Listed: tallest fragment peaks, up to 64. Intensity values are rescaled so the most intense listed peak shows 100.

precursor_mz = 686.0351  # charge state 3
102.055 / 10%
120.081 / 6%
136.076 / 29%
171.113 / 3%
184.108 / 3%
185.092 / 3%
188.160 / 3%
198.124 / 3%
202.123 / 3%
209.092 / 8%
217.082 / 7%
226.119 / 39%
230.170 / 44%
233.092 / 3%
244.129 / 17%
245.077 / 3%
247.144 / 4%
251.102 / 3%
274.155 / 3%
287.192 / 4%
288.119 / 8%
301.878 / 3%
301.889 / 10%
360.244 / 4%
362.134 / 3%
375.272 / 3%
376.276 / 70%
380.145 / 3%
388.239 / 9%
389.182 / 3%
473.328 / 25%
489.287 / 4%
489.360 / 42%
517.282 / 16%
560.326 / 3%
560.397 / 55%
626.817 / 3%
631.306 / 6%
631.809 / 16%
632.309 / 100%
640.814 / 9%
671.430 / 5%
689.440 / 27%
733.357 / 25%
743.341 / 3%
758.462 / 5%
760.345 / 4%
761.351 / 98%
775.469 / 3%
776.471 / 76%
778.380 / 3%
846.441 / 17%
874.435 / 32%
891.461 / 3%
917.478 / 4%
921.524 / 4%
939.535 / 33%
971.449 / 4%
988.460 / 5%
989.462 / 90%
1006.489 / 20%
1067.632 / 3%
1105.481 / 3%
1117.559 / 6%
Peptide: GTEDELDK[TMT6plex]YSEALK[TMT6plex] (99%)
Modifications: a TMT 6/10/11-plex tag on K8 and a TMT 6/10/11-plex tag on K14; Elemental formula: C84[13C]8H148N18[15N]2O32; Calculated mass: 2055.0778 Da; Mass error: +2.8 ppm; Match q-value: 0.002; Neutral mass: 2055.083 Da; Order not shown by the fragments: G1-E3, D4-K8
Fragment annotation:
102.055 / 10% E immonium
120.081 / 6% n/a
136.076 / 29% Y immonium
171.113 / 3% n/a
184.108 / 3% n/a
185.092 / 3% n/a
188.160 / 3% n/a
198.124 / 3% n/a
202.123 / 3% n/a
209.092 / 8% n/a
217.082 / 7% internal-SE
226.119 / 39% n/a
230.170 / 44% intact tag
233.092 / 3% internal-YS-H2O
244.129 / 17% n/a
245.077 / 3% internal-ED
247.144 / 4% n/a
251.102 / 3% internal-YS
274.155 / 3% n/a
287.192 / 4% n/a
288.119 / 8% b3
301.878 / 3% n/a
301.889 / 10% n/a
360.244 / 4% n/a
362.134 / 3% internal-YSE-H2O
375.272 / 3% n/a
376.276 / 70% y1
380.145 / 3% internal-YSE
388.239 / 9% n/a
389.182 / 3% n/a
473.328 / 25% n/a
489.287 / 4% n/a
489.360 / 42% y2
517.282 / 16% n/a
560.326 / 3% n/a
560.397 / 55% y3
626.817 / 3% n/a
631.306 / 6% n/a
631.809 / 16% b9-H2O 2+
632.309 / 100% n/a
640.814 / 9% b9 2+
671.430 / 5% y4-H2O
689.440 / 27% y4
733.357 / 25% n/a
743.341 / 3% n/a
758.462 / 5% y5-H2O
760.345 / 4% n/a
761.351 / 98% n/a
775.469 / 3% n/a
776.471 / 76% y5
778.380 / 3% n/a
846.441 / 17% n/a
874.435 / 32% n/a
891.461 / 3% n/a
917.478 / 4% n/a
921.524 / 4% y6-H2O
939.535 / 33% y6
971.449 / 4% n/a
988.460 / 5% n/a
989.462 / 90% n/a
1006.489 / 20% n/a
1067.632 / 3% n/a
1105.481 / 3% n/a
1117.559 / 6% b8

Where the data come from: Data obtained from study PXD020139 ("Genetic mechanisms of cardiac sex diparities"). Sample from Mus musculus. The sample was digested using trypsin. Instrument: Q Exactive HF, HCD.